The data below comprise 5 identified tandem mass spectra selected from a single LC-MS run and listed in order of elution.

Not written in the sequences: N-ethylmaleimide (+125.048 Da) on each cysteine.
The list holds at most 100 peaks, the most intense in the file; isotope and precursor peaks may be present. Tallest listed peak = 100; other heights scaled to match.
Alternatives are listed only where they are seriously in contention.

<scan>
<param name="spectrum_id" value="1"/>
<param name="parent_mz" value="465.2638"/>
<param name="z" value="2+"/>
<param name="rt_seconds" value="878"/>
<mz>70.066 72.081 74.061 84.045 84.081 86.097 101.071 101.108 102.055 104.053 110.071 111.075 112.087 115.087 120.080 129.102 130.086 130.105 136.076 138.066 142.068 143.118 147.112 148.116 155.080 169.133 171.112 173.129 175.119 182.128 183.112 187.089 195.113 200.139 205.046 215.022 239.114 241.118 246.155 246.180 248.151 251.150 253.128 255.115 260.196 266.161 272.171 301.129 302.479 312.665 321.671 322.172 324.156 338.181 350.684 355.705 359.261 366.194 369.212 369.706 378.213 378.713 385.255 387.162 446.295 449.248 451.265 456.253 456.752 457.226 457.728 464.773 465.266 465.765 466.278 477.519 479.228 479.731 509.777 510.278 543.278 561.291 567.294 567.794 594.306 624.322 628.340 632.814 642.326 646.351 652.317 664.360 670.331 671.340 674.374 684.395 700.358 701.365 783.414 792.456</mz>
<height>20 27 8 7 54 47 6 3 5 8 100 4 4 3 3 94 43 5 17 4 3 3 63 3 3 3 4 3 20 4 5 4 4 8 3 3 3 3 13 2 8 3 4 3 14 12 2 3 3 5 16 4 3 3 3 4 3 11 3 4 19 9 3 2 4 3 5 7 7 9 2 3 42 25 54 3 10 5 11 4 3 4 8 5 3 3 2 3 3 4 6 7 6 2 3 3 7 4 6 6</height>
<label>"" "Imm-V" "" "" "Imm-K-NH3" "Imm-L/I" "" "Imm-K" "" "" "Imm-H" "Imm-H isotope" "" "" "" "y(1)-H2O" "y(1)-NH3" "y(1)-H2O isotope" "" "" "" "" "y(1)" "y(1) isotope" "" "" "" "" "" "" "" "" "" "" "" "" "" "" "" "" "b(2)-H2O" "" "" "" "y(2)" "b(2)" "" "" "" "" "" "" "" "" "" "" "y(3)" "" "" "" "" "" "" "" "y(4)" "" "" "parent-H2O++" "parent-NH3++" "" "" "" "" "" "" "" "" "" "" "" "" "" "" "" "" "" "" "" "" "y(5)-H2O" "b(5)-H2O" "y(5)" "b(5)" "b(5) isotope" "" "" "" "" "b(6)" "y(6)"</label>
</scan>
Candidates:
1. HKW[Dioxidation]SVLK	0.90
PTMs: dioxidation on W3
Share of listed intensity explained: 51%
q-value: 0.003

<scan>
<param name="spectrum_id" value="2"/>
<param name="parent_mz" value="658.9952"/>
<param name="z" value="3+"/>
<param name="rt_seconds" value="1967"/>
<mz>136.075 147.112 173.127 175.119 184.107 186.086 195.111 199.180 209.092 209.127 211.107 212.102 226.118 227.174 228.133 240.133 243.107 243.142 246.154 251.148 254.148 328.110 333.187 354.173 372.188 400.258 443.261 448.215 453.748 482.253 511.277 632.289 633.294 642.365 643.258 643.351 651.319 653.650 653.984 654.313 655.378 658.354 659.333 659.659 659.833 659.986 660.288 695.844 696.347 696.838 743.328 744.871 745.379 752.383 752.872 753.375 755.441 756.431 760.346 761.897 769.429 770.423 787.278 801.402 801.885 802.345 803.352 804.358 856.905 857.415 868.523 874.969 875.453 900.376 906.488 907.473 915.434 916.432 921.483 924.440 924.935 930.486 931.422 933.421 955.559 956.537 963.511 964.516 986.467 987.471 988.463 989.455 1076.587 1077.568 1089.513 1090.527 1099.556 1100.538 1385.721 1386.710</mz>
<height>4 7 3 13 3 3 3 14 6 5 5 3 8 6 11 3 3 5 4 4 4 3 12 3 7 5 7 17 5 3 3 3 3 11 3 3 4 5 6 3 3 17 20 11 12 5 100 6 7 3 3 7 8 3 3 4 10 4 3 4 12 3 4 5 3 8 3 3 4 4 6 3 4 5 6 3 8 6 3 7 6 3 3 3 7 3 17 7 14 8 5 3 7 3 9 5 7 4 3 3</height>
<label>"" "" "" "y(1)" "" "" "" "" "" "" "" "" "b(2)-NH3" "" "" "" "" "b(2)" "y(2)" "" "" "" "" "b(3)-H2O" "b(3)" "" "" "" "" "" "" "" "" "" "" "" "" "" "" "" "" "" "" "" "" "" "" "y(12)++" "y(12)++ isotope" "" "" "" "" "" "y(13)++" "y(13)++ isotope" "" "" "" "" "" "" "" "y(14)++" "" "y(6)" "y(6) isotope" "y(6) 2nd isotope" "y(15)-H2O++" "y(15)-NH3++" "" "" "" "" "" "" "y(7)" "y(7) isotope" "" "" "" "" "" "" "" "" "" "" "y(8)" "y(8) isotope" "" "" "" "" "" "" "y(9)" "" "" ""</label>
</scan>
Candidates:
1. NKEPNPGHLAIAQCEAR via the M+2 peak	0.98
PTMs: only the fixed ones
Share of listed intensity explained: 19%
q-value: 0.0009

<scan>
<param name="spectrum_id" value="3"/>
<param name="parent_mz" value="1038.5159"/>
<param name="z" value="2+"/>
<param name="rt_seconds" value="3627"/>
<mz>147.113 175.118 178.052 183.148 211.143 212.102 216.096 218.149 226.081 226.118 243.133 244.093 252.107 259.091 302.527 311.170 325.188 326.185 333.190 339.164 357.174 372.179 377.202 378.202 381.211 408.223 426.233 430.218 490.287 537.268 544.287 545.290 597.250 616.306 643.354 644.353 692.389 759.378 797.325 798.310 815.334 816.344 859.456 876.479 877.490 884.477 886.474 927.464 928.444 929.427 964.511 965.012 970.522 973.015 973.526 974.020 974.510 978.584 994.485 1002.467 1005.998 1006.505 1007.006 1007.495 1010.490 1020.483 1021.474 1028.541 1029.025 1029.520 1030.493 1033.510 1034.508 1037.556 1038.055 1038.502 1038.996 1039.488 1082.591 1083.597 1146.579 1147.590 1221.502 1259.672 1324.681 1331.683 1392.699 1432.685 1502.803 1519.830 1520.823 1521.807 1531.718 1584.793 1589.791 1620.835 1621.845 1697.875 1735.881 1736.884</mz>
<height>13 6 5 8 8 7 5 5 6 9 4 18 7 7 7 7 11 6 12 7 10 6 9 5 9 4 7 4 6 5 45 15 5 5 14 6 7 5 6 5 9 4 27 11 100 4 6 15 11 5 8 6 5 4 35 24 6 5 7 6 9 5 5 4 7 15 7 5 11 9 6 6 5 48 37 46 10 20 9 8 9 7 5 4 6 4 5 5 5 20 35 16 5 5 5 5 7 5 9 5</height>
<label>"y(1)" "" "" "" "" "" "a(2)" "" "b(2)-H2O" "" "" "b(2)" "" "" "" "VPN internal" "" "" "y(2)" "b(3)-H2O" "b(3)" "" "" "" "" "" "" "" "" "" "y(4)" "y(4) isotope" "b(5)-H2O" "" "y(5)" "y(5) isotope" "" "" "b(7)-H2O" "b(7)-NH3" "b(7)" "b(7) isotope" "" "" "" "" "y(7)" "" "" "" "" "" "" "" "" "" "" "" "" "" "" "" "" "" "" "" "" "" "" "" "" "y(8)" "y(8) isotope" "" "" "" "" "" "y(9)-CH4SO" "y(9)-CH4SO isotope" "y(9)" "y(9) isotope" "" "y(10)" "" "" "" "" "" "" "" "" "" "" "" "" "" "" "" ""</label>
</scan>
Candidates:
1. ENLEEEAIIM[Oxidation]KDVPNWK via the M+2 peak	0.99
PTMs: oxidation on M10
Share of listed intensity explained: 22%
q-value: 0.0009

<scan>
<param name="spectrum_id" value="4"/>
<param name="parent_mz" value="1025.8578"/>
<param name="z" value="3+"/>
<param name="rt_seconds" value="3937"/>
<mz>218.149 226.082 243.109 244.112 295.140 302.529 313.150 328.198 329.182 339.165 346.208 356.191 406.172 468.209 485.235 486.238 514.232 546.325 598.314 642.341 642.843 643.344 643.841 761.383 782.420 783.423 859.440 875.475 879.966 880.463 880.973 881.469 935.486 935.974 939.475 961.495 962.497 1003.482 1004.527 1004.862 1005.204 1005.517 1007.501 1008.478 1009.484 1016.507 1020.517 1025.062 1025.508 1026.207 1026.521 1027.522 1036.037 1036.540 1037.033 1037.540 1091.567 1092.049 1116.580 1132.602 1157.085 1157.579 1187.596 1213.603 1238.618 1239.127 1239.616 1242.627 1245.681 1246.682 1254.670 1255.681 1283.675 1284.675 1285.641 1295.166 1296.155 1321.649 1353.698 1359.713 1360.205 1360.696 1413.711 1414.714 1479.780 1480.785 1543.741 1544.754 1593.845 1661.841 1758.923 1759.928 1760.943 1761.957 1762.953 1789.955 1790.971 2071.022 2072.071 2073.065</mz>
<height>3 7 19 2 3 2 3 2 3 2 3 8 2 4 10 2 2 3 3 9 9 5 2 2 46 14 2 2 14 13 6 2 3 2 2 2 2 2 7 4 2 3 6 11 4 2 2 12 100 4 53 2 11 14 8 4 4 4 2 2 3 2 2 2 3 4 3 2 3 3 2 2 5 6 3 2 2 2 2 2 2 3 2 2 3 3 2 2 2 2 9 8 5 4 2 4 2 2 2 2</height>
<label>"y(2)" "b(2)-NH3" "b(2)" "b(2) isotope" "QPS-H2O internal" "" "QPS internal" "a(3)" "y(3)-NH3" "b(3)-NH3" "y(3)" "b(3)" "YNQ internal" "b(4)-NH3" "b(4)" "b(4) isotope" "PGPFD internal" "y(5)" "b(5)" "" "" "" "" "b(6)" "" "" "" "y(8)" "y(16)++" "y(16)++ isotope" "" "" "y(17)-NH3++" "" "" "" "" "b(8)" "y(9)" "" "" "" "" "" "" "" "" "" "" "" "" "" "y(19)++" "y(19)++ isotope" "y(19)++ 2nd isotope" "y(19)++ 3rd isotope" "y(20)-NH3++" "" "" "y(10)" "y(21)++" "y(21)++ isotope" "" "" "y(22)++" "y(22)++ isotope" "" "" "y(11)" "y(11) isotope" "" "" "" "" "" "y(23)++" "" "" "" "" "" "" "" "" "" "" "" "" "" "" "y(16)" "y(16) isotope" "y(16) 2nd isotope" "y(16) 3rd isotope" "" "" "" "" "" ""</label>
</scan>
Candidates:
1. NQLEIYNQPSQPGPFDLKETEVTVQAK via the M+2 peak	0.99
PTMs: none
Share of listed intensity explained: 36%
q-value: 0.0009

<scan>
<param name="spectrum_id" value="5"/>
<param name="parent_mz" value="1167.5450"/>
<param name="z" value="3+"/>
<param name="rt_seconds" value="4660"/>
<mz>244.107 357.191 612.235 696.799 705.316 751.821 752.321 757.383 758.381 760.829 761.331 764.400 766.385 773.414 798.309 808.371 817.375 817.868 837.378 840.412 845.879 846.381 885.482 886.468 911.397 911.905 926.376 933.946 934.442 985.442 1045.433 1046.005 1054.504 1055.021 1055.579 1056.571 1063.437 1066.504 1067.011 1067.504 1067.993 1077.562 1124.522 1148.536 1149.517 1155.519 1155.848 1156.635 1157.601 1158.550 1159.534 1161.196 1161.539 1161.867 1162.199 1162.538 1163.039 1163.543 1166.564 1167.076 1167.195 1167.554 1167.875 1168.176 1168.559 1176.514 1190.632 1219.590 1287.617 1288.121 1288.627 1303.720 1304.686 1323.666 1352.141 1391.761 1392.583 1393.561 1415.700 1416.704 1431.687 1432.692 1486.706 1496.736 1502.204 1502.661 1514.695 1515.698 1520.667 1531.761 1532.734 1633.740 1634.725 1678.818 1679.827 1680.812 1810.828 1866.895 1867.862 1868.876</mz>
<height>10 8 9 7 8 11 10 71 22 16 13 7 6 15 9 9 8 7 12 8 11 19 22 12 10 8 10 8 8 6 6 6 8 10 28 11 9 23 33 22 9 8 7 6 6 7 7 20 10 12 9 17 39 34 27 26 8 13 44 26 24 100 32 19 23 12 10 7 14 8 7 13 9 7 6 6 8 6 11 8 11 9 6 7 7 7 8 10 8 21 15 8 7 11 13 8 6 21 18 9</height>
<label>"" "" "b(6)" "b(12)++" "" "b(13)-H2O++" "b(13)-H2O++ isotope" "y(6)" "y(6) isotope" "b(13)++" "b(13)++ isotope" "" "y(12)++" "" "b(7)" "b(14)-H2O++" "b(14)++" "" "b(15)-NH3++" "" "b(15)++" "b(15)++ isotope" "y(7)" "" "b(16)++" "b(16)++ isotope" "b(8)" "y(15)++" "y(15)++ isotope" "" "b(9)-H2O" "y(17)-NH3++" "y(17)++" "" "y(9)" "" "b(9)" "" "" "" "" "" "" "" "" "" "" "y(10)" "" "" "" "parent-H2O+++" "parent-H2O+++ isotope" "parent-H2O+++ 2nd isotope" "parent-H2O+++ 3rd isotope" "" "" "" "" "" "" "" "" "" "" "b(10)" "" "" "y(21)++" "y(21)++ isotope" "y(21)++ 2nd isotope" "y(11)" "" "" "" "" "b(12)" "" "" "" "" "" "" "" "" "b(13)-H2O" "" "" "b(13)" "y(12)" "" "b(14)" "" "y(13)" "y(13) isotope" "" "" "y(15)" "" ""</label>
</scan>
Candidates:
1. EGSSHNWQHITDQIGMFCFTGLKPEQVER via the M+1 peak	0.99
PTMs: only the fixed ones
Share of listed intensity explained: 46%
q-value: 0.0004

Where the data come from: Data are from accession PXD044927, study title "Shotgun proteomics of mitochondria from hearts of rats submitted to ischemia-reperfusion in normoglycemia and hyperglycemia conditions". The sample originates from Rattus norvegicus. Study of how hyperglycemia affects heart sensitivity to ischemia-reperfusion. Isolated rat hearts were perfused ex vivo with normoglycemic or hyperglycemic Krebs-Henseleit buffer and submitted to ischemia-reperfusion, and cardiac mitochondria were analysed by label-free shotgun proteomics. Experimental condition: material: cardiac mitochondria; treatment: ex vivo ischemia-reperfusion; medium: hyperglycemic Krebs-Henseleit buffer. Proteolysis was carried out with trypsin. Analysis was carried out on Q Exactive HF.